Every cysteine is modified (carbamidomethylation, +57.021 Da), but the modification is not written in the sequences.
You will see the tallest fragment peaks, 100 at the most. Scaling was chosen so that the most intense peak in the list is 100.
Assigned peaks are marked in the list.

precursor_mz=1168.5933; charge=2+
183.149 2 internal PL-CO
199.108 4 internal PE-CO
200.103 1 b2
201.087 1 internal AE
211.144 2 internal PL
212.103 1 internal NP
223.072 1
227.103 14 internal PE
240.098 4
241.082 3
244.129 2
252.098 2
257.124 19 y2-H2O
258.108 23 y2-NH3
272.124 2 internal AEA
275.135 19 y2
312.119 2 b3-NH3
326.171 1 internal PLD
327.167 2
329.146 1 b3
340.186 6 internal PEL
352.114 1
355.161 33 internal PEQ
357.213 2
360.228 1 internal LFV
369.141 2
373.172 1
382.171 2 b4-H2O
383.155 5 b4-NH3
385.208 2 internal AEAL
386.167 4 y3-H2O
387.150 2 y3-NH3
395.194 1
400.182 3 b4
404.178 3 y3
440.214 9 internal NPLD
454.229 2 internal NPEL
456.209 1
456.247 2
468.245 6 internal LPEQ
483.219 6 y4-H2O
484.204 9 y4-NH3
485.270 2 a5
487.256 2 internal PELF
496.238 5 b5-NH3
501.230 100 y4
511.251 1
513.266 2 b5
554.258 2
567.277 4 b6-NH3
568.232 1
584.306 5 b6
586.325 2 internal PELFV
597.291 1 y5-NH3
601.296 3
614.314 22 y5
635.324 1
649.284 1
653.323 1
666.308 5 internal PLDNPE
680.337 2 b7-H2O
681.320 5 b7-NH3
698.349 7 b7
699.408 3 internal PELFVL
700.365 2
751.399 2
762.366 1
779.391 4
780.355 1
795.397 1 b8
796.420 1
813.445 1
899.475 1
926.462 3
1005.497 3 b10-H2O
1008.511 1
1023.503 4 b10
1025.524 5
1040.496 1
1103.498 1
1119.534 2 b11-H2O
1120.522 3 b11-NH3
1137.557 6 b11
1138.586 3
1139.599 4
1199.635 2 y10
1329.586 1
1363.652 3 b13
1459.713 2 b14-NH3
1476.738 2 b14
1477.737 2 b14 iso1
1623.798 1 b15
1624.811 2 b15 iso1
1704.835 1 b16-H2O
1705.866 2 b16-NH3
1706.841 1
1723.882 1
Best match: QAEALANPLDNPELFVLPEQQ (prob. 0.99)
Mods: none
Monoisotopic mass: 2335.1696 Da
Mass error: +1.1 ppm
Explained intensity: 85%
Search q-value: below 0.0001
Order not shown by the fragments: Q1-A2, L9-D10, P12-E13

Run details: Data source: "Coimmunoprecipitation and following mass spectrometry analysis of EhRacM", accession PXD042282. This sample is of Entamoeba histolytica HM-1:IMSS origin. DSP crosslinking, anti-HA agarose immunoprecipitation, HA-peptide elution; SP3 cleanup, reduction/alkylation, on-bead trypsin digestion; nanoLC C18 reverse-phase, Orbitrap Fusion Lumos DDA with HCD; Mascot/Scaffold search. Sample conditions: strain: HM-1:IMSS; material: trophozoites; genotype: HA-EhRacM overexpression; treatment: DSP crosslinking; medium: BIS medium; extract: anti-HA co-immunoprecipitation eluate. Digestion of the proteins employed trypsin. The data come from Orbitrap Fusion Lumos.